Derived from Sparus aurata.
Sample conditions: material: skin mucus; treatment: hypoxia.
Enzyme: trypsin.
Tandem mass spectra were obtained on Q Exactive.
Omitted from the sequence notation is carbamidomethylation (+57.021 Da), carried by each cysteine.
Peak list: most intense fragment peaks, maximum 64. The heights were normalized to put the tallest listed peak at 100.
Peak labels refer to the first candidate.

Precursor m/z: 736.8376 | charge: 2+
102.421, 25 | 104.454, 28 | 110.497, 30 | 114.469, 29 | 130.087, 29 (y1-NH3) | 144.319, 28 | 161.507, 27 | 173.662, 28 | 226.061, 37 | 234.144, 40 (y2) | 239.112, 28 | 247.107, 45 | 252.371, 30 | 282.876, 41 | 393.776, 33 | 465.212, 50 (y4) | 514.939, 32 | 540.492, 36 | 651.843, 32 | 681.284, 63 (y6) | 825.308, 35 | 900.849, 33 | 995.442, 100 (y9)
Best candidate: QYSVNTVTDCASK, 0.90
Mods: only the fixed ones
Elemental formula: C60H97N17O24S
Mass error: -0.4 ppm
Backbone bonds with an ion: 4 of 12
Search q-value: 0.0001
Protein match: Plasminogen (PLG, A0A671V3J7)
Species: Sparus aurata
Precursor neutral mass: 1471.661 Da